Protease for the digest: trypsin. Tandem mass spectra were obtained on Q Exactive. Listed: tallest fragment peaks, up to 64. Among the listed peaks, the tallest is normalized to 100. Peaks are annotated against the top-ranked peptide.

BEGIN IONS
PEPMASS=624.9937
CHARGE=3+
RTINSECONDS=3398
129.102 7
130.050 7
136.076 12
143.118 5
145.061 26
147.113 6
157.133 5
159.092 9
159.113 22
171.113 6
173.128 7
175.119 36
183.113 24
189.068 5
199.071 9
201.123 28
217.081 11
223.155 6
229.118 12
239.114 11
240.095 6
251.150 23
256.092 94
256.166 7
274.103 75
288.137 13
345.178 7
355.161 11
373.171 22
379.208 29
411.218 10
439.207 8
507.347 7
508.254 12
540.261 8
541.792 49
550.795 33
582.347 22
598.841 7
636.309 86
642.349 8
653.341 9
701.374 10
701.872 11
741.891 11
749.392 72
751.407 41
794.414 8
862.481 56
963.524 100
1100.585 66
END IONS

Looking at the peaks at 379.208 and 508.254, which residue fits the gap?
The separation is 129.046, consistent with glutamate (E) at residue mass 129.043.

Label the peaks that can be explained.
y1 +R 175.119; y3 +GF 379.208; y4 +E 508.254; y6 +GA 636.309; y7 +L 749.392; y8 +L 862.481; y9 +T 963.524; y10 +H 1100.585; y10++ 550.795; y13++ +GMI 701.374; b2 +GS 145.061; b3 +E 274.103; b4 +V 373.171; y10-H2O++ 541.792; y14-H2O++ 741.891; b3-H2O 256.092; b4-H2O 355.161; a4 345.178; int(LG-CO) 143.118; int(LG) 171.113; int(GM) 189.068; int(SE-H2O) 199.071; int(EV-CO) 201.123; int(SE) 217.081; int(IH-CO) 223.155; int(EV) 229.118; int(HT) 239.114; int(IH) 251.150; int(VVG) 256.166; int(VGM) 288.137; y13++ M+1 701.872

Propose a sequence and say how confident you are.
GSEVVGMIHTLLGAEGFR - confident